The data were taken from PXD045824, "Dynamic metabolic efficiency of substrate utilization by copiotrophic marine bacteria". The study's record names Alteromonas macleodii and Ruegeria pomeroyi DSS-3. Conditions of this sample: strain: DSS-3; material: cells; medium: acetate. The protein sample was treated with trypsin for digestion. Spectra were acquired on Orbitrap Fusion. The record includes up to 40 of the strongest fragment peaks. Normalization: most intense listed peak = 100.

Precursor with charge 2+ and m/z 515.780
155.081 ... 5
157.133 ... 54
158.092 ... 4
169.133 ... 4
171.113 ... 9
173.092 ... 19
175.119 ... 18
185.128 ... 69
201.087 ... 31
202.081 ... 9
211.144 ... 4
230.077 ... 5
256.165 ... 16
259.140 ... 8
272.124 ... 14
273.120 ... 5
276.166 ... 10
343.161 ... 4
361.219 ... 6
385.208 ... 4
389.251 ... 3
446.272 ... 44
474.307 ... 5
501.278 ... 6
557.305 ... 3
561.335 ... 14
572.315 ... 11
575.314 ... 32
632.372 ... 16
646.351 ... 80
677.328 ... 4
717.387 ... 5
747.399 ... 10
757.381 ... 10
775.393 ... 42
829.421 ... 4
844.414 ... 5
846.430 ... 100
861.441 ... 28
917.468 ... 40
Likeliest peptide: LAAEAEGITR
Reliability: 99%
Modifications: none; Calculated mass: 1029.5455 Da; Share of listed intensity explained: 81%; Cleavages seen: 9 of 9; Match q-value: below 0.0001; Protein match: Xanthine dehydrogenase family protein, medium subunit (SPOA0412, Q5LKG9); Location: 15-24; Organism: Ruegeria pomeroyi
Explained peaks:
| m/z | ion |
|---|---|
| 846.430 | y8 |
| 646.351 | y6 |
| 185.128 | b2 |
| 157.133 | a2 |
| 446.272 | y4 |
| 775.393 | y7 |
| 917.468 | y9 |
| 575.314 | y5 |
| 201.087 | internal-AE |
| 173.092 | internal-AE-CO |
| 175.119 | y1 |
| 256.165 | b3 |
| 272.124 | internal-AAE |
| 276.166 | y2 |
| 757.381 | y7-H2O |
| 171.113 | internal-GI |
| 259.140 | y2-NH3 |
| 158.092 | y1-NH3 |
| 385.208 | b4 |
| 343.161 | internal-AAEA |
| 557.305 | y5-H2O |
| 389.251 | y3 |